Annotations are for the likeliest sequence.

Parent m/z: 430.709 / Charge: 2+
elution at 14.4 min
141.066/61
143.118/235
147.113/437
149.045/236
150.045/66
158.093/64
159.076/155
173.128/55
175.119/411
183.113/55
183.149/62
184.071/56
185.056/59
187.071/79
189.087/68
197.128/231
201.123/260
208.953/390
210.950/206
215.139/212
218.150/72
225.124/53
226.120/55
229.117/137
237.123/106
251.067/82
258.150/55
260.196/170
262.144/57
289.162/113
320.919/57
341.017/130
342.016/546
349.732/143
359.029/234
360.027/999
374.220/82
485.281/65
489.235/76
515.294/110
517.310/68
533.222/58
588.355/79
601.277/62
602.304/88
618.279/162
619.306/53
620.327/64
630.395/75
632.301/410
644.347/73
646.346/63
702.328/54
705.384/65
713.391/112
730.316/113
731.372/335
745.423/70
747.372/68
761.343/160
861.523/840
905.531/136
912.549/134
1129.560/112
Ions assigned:
175.119	y1+ +R
374.220	y3+ +QA
489.235	y4+ +D
618.279	y5+ +E
731.372	y6+ +L
158.093	y1-NH3+
225.124	b2-H2O+
215.139	a2+
Top candidate: ELEDQAR
Match confidence: very likely, 90%
Alternatives: -
Chemical formula: C34H57N11O15
Monoisotopic mass: 859.4036 Da
Explained intensity: 14%
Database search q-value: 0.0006

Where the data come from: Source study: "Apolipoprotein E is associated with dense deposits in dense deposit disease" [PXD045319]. Sample origin: Homo sapiens. Proteins were proteolysed with trypsin.